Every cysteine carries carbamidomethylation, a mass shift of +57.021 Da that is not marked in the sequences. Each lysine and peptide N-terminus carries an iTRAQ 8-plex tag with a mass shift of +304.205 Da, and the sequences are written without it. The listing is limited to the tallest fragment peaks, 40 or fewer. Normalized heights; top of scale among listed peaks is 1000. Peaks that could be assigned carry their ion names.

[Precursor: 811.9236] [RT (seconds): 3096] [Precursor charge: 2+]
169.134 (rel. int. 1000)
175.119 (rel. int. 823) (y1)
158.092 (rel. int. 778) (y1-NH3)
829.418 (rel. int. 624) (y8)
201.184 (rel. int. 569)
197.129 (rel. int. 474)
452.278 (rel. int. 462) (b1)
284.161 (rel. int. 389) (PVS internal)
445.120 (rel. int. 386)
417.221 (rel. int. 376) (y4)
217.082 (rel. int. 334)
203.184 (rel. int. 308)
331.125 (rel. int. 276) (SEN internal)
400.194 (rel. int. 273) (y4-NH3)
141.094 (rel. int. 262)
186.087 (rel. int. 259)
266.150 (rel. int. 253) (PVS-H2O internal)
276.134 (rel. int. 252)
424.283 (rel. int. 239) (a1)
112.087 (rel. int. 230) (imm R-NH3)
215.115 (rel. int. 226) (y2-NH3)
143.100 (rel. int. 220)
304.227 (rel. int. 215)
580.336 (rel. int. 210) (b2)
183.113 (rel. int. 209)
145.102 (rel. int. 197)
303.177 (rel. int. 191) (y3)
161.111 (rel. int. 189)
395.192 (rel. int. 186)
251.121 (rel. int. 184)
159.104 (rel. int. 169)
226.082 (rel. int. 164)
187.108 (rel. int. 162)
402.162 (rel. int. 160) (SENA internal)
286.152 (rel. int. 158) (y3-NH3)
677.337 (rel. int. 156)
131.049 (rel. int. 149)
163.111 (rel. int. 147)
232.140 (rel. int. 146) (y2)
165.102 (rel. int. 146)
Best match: FQVDPVSENAGR
Confidence in the match: 99%
Competing matches: none in contention
Modified residues: only the fixed ones
Formula: C63[13C]7H111N20[15N]O23
Precursor error: -2.5 ppm
Backbone bonds with an ion: 7 of 11
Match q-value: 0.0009
Neutral mass: 1621.833 Da
Residues the ladder does not order: V3-D4, P5-E8

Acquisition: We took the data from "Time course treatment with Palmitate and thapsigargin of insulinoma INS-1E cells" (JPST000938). Organism: Rattus rattus. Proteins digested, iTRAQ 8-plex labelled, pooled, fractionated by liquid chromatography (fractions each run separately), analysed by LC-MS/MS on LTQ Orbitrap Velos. The digest was prepared with trypsin. Fragment spectra were generated by HCD and measured on LTQ Orbitrap Velos.